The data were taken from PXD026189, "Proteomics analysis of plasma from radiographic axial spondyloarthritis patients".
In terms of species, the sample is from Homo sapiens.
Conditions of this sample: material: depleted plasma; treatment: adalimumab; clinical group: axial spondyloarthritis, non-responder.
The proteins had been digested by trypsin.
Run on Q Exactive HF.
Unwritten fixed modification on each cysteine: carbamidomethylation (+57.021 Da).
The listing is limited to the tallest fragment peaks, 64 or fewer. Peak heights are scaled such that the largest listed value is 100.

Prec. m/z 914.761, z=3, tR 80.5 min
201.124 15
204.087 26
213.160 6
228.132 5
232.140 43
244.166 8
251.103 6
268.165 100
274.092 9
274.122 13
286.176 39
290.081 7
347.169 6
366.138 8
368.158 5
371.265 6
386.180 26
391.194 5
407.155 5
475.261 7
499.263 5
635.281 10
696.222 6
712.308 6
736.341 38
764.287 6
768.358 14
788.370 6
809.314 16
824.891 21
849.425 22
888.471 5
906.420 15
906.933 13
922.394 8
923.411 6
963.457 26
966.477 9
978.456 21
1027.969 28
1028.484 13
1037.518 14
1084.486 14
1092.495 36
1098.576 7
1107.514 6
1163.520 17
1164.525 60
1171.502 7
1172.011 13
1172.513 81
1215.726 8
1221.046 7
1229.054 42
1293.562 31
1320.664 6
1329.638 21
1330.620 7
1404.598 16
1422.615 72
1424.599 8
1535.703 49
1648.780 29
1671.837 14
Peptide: VSVLCQ(deam)ENYLIQ(deam)EGEEITCKDGR (probable, 95%)
Formula: C114H184N30O44S2; Share of listed intensity explained: 72%; Bonds covered: 19 of 22; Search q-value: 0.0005; Precursor neutral mass: 2741.261 Da
Fragment assignments: {"y(2)": 232.140, "y(3)": 347.169, "y(4)": 475.261, "y(5)": 635.281, "y(6)": 736.341, "y(7)": 849.425, "y(8)": 978.456, "y(9)": 1107.514, "y(10)": 1164.525, "y(11)": 1293.562, "y(12)": 1422.615, "y(13)": 1535.703, "y(13)^2": 768.358, "y(14)": 1648.780, "y(14)^2": 824.891, "y(15)^2": 906.420, "y(16)^2": 963.457, "y(17)^2": 1027.969, "y(18)^2": 1092.495, "y(19)^2": 1172.513, "y(20)^2": 1229.054, "b(3)": 286.176, "b(11)": 1320.664, "y(12)-H2O": 1404.598, "y(19)-H2O^2": 1163.520, "b(3)-H2O": 268.165, "VL internal": 213.160, "LC internal": 274.122, "CQ(deam) internal": 290.081, "NYL internal": 391.194, "ENY internal": 407.155}